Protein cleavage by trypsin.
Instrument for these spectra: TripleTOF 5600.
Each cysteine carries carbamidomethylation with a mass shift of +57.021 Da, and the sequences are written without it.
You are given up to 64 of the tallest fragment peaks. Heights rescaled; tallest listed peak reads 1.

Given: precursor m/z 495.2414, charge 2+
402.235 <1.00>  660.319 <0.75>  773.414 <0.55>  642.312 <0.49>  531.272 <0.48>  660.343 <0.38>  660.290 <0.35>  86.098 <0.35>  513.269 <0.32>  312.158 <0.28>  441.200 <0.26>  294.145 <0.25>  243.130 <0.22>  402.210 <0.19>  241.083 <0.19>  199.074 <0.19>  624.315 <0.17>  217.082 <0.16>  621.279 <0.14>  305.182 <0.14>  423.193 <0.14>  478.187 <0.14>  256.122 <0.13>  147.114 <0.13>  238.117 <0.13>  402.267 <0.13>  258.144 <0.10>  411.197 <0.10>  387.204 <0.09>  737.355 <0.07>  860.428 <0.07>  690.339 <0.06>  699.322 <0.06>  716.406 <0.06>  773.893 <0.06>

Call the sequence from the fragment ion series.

The precursor at m/z 495.2414, charge 2+, has a neutral mass of 988.468 Da.

y series, C-terminal end first, starting from the mass of water plus a proton (19.018):
y1 147.114: +128.096 = K
y3 305.182: +158.068 = a gap (could be A + S, or G + T, in either order)
y4 402.235: +97.053 = P
y5 531.272: +129.037 = E
y6 660.319: +129.047 = E
y7 773.414: +113.095 = L/I
y8 860.428: +87.014 = S
Delta mass, final y ion to intact peptide (MH+): 129.05 = E

Combined: ESLEEP<gap 158.068>K. These steps give only the mass of each gap. Any L could be I.

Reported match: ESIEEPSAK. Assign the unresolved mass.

158.068: SA, 158.069 by calculation
Whole peptide: calculated 988.471 Da, measured 988.468.

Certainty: 99%
Ion assignments:
- 86.098: Imm-L/I
- 147.114: y1
- 199.074: b2-H2O
- 217.082: b2
- 305.182: y3
- 312.158: b3-H2O
- 387.204: y7++
- 402.235: y4
- 441.200: b4-H2O
- 513.269: y5-H2O
- 531.272: y5
- 642.312: y6-H2O
- 660.319: y6
- 773.414: y7
- 860.428: y8